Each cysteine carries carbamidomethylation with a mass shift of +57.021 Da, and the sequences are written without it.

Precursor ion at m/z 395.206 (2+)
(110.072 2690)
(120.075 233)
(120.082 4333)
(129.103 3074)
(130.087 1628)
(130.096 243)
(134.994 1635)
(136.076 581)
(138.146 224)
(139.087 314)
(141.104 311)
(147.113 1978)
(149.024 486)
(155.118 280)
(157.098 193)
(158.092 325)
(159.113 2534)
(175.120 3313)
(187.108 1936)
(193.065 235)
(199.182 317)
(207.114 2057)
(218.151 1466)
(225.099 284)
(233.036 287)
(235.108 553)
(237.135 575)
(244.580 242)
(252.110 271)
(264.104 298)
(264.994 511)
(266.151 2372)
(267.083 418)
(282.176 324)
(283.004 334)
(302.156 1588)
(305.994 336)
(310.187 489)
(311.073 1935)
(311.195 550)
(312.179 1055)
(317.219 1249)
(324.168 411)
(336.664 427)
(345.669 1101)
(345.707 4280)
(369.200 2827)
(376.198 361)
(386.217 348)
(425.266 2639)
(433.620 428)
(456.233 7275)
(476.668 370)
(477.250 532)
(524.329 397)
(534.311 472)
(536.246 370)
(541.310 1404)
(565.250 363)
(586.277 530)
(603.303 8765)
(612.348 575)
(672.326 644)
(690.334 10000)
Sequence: VSFSGHR (firm)
PTMs: none | Elemental formula: C34H52N12O10 | Calculated monoisotopic mass: 788.3929 Da | Matched intensity: 59% | Cleavages seen: 6 of 6 | Taxon: Homo sapiens | Order not fixed by the main ion series: none
Peak annotations:
mz,ion
690.334,y6
603.303,y5
456.233,y4
120.082,imm F
175.120,y1
369.200,y3
110.072,imm H
159.113,a2
207.114,SF-CO internal
187.108,b2
302.156,y5++
345.669,y6++
312.179,y2
672.326,y6-H2O
235.108,SF internal
586.277,y5-NH3
336.664,y6-H2O++
158.092,y1-NH3

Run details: The sample material stems from Homo sapiens. Precursor fragmentation: HCD.